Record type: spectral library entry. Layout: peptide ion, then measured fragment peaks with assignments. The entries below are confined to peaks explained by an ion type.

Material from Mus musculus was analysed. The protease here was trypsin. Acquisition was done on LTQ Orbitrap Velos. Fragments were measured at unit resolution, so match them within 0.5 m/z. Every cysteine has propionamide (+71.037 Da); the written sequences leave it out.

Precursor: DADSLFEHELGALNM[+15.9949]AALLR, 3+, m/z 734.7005
401.26 27 y3
459.17 22 y8 2+
472.21 21 y4
543.28 47 y5
544.22 17 y5 isotope
579.28 36 b10 2+
634.32 18 b12-H2O 2+ or y17 3+
643.23 64 b12 2+
690.36 34 y6
691.48 19 y6 isotope
699.65 67 b13 2+
787.34 17 y7-NH3
804.38 65 y7
805.46 32 y7 isotope
830.36 69 b15 2+
865.82 21 b16 2+
901.54 73 b17 2+
917.42 32 y8
958.06 45 b18 2+
1014.54 100 b19 2+
1045.40 63 y10
1157.39 16 b10
1285.37 26 b12
Reliability: 0.99